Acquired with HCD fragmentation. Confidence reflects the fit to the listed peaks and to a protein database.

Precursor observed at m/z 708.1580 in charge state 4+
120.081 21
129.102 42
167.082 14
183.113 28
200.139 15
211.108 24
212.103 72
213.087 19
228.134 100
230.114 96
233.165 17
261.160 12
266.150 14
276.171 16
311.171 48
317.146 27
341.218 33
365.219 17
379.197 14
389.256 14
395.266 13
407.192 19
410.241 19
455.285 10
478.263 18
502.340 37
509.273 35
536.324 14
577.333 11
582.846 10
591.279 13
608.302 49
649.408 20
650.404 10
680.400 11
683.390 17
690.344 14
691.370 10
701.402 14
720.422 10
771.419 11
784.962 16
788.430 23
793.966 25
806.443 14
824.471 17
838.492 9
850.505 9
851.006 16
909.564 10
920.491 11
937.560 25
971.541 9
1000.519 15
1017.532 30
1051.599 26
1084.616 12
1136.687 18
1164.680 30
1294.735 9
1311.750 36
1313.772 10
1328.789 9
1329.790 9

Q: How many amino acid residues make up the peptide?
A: Number of residues: 24.

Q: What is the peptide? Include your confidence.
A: LNLVQRNVNIFKFIIPNVVKYSPN
Probability correct: 0.99
Other possibilities: n/a

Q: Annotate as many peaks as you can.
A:
mz,ion
120.08,immonium F
200.14,a2
211.11,b2-NH3
212.10,y2-H2O
213.09,y2-NH3
228.13,b2
230.11,y2
233.17,internal IF-CO
261.16,internal IF
276.17,internal FK
311.17,internal PNV
317.15,y3
341.22,b3
379.20,internal KYS
389.26,internal IFK
410.24,internal PNVV
478.26,internal VKYS
502.34,internal KFII
509.27,y9^2+
536.32,internal IFKF
582.85,b10^2+
591.28,y5-NH3
608.30,y5
690.34,y6-NH3
701.40,internal PNVVKY
720.42,b12^2+
784.96,b13-H2O^2+
788.43,y7-H2O
793.97,b13^2+
806.44,y7
824.47,y14-H2O^2+
838.49,b7
850.51,b14^2+
851.01,b14^2+ iso1
909.56,a8
920.49,y8
937.56,b8
1000.52,y9-NH3
1017.53,y9
1051.60,b9
1136.69,a10
1164.68,b10
1294.74,b11-NH3
1311.75,b11